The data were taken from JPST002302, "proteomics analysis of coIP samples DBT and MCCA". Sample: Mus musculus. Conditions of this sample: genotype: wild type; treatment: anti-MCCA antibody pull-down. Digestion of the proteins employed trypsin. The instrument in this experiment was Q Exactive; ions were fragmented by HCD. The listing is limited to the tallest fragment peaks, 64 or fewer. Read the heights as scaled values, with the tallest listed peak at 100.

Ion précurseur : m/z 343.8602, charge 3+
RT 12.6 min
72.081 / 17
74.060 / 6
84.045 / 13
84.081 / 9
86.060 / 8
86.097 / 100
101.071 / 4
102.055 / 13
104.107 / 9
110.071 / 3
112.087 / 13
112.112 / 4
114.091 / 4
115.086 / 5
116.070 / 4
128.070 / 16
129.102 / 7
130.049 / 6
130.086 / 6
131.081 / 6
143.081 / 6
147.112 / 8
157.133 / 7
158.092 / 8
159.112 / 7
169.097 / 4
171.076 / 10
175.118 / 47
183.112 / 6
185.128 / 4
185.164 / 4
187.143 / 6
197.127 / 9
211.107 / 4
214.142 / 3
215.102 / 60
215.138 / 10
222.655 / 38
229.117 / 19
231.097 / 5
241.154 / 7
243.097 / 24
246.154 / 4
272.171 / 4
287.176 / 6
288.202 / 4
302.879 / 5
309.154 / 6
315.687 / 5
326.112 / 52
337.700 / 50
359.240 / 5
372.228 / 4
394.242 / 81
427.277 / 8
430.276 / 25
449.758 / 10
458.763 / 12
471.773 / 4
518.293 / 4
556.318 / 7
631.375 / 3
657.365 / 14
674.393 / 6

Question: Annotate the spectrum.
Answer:
y_1	175.12
y_2	288.20
y_3^2	222.66
y_4^2	287.18
y_1-17	158.09
y_3-17	427.28
y_3-17^2	214.14
y_4-17	556.32
a_1	102.06
imm V	72.08
imm E-18	84.05
imm L/I	86.10
imm R-17	112.09

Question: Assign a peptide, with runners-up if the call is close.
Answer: EDLVERIR 0.90

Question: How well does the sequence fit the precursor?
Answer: A theoretical m/z of 343.8611 puts the error at -2.6 ppm.

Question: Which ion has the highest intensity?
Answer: At m/z 86.097 the ion is imm L/I, which denotes the immonium ion of leucine or isoleucine.